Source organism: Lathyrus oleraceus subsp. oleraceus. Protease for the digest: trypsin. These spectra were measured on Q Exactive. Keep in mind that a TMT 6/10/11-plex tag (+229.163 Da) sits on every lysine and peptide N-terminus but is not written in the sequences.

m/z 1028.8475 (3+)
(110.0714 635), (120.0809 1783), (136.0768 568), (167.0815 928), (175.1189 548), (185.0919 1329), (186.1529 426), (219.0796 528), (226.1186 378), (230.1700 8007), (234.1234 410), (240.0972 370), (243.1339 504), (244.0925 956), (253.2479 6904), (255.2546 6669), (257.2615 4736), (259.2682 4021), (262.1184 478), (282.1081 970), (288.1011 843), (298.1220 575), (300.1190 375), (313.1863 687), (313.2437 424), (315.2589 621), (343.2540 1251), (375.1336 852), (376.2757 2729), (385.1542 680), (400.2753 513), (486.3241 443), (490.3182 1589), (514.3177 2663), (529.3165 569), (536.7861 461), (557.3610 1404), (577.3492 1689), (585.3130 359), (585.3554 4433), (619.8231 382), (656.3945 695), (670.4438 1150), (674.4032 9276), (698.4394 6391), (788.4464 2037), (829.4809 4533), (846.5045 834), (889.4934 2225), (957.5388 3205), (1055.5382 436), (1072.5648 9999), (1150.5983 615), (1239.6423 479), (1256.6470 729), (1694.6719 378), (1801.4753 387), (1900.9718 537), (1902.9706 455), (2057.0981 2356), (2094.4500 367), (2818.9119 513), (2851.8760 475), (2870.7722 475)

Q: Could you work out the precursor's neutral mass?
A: Evaluating 3 × (m/z − 1.00728) gives 3083.521 Da.

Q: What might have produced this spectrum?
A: LGNALMQDPSMSSMLENFTNPSNK (confident)

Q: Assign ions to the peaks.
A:
1072.5648,b8
674.4032,y4
230.1700,cleaved tag
698.4394,b5
829.4809,b6
585.3554,b4
957.5388,b7
376.2757,y1
514.3177,b3
889.4934,y6
788.4464,y5
120.0809,imm. F
577.3492,y3
490.3182,y2
557.3610,a4
185.0919,PS internal
343.2540,b1
670.4438,a5
282.1081,DPS-18 internal
244.0925,QD internal
167.0815,PS-18 internal
375.1336,MQD internal
1256.6470,b10
656.3945,y4-18
315.2589,a1
1150.5983,y8
219.0796,SM internal
400.2753,b2
243.1339,LE internal
262.1184,NF internal
486.3241,a3
1055.5382,b8-17
234.1234,NF-28 internal
300.1190,DPS internal

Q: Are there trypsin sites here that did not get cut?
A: Missed sites: 0.

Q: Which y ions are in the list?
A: y1, y2, y3, y4, y5, y6 and y8.

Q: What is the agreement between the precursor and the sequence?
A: +2.4 ppm, based on a calculated m/z of 1028.8450.